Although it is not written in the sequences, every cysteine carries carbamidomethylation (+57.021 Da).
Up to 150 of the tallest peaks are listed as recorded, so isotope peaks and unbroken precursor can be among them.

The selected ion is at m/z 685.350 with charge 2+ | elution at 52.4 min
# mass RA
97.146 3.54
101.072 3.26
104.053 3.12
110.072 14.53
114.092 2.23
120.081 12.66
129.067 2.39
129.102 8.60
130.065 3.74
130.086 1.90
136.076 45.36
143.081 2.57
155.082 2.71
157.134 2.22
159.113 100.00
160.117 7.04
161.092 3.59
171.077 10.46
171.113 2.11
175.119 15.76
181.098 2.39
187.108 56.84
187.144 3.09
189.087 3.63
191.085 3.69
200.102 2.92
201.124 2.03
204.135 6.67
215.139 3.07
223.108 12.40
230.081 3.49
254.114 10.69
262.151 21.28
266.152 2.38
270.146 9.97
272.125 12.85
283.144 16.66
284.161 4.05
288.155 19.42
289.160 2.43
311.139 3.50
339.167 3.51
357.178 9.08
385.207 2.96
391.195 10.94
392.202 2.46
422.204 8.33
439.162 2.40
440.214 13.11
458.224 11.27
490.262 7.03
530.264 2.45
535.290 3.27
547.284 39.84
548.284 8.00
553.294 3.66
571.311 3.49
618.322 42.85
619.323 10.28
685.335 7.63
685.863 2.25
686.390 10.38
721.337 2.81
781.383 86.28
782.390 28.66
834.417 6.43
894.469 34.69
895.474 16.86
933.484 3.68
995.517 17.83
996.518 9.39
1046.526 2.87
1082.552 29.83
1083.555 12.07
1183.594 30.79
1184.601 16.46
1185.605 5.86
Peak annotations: {"101.072": "int AG-CO", "129.067": "int AG", "136.076": "imm. Y", "159.113": "a2", "160.117": "a2 M+1", "161.092": "int TS-CO", "171.077": "int TS-H2O", "175.119": "y1", "187.108": "b2", "187.144": "int TL-CO", "189.087": "int TS", "201.124": "int VT", "215.139": "int TL", "262.151": "y2", "270.146": "b3-H2O", "288.155": "b3", "289.160": "b3 M+1", "357.178": "b4-H2O", "391.195": "y3", "392.202": "y3 M+1", "458.224": "b5-H2O", "490.262": "y4", "547.284": "y5", "548.284": "y5 M+1", "571.311": "b6-H2O", "618.322": "y6", "619.323": "y6 M+1", "781.383": "y7", "782.390": "y7 M+1", "894.469": "y8", "895.474": "y8 M+1", "995.517": "y9", "996.518": "y9 M+1", "1082.552": "y10", "1083.555": "y10 M+1", "1183.594": "y11", "1184.601": "y11 M+1", "1185.605": "y11 M+2"}
Candidates, best first: {"SVTSTLYAGVESR": "99%"}
Molecular formula: C58H96N16O22
Calculated monoisotopic mass: 1368.6885 Da
Matched intensity: 77%
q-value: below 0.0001
Protein match: Outer membrane protein assembly factor BamA (bamA, A1B971)
Position in protein: 609-621
Species: Paracoccus denitrificans
Measured neutral mass: 1368.685 Da
Order not shown by the fragments: S1-V2

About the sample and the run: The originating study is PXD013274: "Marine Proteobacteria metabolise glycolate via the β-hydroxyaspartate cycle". The biological material was derived from Paracoccus denitrificans PD1222. Sample conditions: strain: PD1222; material: cells; time: mid-exponential phase; extract: SDS lysate, tryptic peptides (SP3). Digestion of the proteins employed trypsin. Recorded on Q Exactive.